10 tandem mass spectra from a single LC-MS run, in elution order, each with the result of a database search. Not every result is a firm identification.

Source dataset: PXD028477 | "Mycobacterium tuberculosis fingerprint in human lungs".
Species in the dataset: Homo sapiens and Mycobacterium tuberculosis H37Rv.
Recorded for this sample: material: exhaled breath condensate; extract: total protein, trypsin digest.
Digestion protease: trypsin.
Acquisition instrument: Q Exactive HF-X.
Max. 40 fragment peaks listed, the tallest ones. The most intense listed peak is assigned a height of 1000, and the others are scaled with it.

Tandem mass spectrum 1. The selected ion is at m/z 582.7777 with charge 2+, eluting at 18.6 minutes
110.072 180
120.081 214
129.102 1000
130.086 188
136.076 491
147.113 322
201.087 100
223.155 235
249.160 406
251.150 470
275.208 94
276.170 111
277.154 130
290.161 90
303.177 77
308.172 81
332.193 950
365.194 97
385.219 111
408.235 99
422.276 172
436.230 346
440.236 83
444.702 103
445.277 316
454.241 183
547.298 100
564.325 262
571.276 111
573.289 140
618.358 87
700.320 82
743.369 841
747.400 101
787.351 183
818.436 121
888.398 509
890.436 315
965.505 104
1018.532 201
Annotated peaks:
* 110.072 = Imm-H
* 136.076 = Imm-Y
* 249.160 = a2+
* 277.154 = b2+
* 303.177 = y3+
* 440.236 = y4+
* 444.702 = y8++
* 571.276 = y5+
* 700.320 = y6+
* 787.351 = y7+
* 888.398 = y8+
Call: YLTSEMHGAR
Confidence: confident
Other candidates: none

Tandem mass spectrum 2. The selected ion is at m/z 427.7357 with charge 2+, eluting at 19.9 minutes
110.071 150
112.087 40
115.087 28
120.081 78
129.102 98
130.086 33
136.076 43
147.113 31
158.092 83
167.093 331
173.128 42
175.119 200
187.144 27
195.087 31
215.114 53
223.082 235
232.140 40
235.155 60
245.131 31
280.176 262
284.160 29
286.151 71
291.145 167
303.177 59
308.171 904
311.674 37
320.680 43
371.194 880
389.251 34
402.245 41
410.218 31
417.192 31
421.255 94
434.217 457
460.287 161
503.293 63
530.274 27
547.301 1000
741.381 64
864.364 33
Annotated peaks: no ion series assigned
Call: no reliable match

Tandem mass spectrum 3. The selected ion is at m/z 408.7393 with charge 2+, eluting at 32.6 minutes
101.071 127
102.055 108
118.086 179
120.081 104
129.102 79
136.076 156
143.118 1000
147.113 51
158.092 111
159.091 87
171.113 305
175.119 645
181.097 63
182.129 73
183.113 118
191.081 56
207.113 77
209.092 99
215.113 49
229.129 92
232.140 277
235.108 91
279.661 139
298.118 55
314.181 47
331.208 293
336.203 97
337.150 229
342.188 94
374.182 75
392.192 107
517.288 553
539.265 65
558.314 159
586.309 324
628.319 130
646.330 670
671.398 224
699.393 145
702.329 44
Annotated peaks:
* 118.086 = y1+
* 120.081 = Imm-F
* 158.092 = a2+
* 342.188 = b3+
* 558.314 = a5+
* 586.309 = b5+
* 671.398 = a6+
* 699.393 = b6+
Call: ANRPFLV
Confidence: tentative
Other candidates: none

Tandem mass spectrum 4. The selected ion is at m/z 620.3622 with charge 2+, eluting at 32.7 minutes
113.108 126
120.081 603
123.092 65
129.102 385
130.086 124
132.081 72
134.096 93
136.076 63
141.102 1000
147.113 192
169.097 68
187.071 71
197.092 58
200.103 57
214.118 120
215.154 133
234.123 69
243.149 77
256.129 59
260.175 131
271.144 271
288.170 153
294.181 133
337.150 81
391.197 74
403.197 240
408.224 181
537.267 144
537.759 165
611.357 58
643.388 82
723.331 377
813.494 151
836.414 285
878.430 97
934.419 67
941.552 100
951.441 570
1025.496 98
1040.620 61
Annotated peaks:
* 200.103 = b2+
* 611.357 = precursor-H2O++
* 643.388 = y6+
* 813.494 = y8+
* 941.552 = y9+
* 1040.620 = y10+
Call: QAVQGLLVAQGR
Confidence: leaning
Other candidates: none

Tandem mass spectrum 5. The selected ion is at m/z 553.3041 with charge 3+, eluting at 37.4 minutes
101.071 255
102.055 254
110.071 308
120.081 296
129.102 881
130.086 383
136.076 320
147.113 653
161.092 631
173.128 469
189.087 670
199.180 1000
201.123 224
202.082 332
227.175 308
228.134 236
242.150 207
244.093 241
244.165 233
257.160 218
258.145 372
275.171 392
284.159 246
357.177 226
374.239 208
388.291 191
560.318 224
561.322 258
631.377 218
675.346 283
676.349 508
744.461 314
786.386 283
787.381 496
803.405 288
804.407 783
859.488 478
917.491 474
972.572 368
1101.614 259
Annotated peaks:
* 101.071 = Imm-Q
* 102.055 = Imm-E
* 129.102 = y1-H2O+
* 130.086 = y1-NH3+
* 147.113 = y1+
* 199.180 = a2+
* 227.175 = b2+
* 357.177 = int DIQ
* 388.291 = y3+
* 631.377 = y5+
* 744.461 = y6+
* 859.488 = y7+
* 972.572 = y8+
* 1101.614 = y9+
Call: ILNSEELDIQDLKK
Confidence: confident
Other candidates: none

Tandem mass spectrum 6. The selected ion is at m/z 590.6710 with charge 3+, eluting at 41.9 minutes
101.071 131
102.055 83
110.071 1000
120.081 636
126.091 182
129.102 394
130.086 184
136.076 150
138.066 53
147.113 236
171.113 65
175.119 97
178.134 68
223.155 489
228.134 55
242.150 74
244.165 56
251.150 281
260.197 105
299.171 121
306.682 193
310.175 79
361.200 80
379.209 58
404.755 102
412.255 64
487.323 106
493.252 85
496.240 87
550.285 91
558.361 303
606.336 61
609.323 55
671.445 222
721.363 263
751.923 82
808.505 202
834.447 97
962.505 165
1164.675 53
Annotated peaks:
* 101.071 = Imm-Q
* 110.071 = Imm-H
* 126.091 = Imm-K(ac)-NH3
* 129.102 = y1-H2O+
* 130.086 = y1-NH3+
* 147.113 = y1+
* 223.155 = a2+
* 228.134 = int NI
* 242.150 = int IQ
* 244.165 = y4++
* 251.150 = b2+
* 260.197 = y2+
* 299.171 = int AGK[Acetyl]
* 361.200 = b3-H2O+
* 379.209 = b3+
* 404.755 = y7++
* 412.255 = int LAGK[Acetyl]
* 487.323 = y4+
* 493.252 = b4+
* 550.285 = b9++
* 558.361 = y5+
* 606.336 = b5+
* 671.445 = y6+
* 721.363 = b6+
* 751.923 = y13-NH3++
* 808.505 = y7+
* 834.447 = b7+
* 962.505 = b8+
* 1164.675 = y10+
Call: HIQNIDIQHLAGK[Acetyl]LK
Confidence: fairly confident
Other candidates: none

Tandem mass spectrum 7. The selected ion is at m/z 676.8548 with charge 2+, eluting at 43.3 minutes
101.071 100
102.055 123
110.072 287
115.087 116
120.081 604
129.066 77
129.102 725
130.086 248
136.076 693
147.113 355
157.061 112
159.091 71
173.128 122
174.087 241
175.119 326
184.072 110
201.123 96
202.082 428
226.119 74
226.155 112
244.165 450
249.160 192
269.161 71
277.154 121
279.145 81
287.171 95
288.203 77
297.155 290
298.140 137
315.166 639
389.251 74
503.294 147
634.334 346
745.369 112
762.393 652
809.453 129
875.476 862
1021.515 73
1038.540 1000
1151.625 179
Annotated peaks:
* 101.071 = Imm-Q
* 102.055 = Imm-E
* 129.102 = y1-H2O+
* 130.086 = y1-NH3+
* 136.076 = Imm-Y
* 147.113 = y1+
* 634.334 = y6+
* 745.369 = y7-NH3+
* 762.393 = y7+
* 875.476 = y8+
Call: SVYAGLQTASVEK
Confidence: doubtful
Other candidates: NTLYLQM[Carbamidomethyl]GSLR - doubtful
The fragments do not clearly separate these candidates.

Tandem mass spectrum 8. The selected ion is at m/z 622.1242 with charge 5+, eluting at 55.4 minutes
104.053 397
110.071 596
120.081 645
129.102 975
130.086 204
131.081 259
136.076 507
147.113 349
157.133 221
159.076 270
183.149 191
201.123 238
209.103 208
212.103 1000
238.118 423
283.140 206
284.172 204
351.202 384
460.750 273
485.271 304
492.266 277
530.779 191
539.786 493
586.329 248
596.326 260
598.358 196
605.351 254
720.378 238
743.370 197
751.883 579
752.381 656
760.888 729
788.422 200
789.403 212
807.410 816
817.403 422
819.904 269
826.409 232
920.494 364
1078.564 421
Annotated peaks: no ion series assigned
Call: none found

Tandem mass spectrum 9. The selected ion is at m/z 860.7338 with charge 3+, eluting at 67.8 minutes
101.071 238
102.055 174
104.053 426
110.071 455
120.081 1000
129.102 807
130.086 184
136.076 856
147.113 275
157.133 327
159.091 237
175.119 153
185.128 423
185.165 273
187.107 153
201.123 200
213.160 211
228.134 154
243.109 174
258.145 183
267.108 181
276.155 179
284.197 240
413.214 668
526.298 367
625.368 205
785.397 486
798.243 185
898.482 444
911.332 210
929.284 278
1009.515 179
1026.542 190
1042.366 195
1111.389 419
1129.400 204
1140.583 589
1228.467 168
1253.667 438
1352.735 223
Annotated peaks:
* 101.071 = Imm-Q
* 102.055 = Imm-E
* 104.053 = Imm-M
* 110.071 = Imm-H
* 129.102 = y1-H2O+
* 130.086 = y1-NH3+
* 136.076 = Imm-Y
* 147.113 = y1+
* 185.165 = int VL-CO
* 187.107 = int SV
* 201.123 = int LS
* 213.160 = int VL
* 228.134 = int LN
* 243.109 = int NQ
* 258.145 = y2-H2O+
* 267.108 = int HE
* 276.155 = y2+
* 413.214 = y3+
* 526.298 = y4+
* 625.368 = y5+
* 785.397 = y6+
* 798.243 = int PC[Cysteinyl]AEDY
* 898.482 = y7+
* 929.284 = b7+
* 1009.515 = y8-NH3+
* 1026.542 = y8+
* 1042.366 = b8+
* 1111.389 = b9-H2O+
* 1129.400 = b9+
* 1140.583 = y9+
* 1228.467 = b10+
* 1253.667 = y10+
* 1352.735 = y11+
Call: MPC[Cysteinyl]AEDYLSVVLNQLC[Carbamidomethyl]VLHEK
Confidence: leaning
Other candidates: none

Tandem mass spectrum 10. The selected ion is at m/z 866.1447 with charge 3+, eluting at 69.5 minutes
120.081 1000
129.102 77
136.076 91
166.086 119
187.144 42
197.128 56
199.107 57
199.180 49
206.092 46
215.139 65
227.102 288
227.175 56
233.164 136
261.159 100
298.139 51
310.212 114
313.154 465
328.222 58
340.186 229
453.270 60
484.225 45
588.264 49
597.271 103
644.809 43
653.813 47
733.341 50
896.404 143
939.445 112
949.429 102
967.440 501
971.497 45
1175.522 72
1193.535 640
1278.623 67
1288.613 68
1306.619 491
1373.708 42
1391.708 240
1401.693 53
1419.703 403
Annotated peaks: no ion series assigned
Call: unknown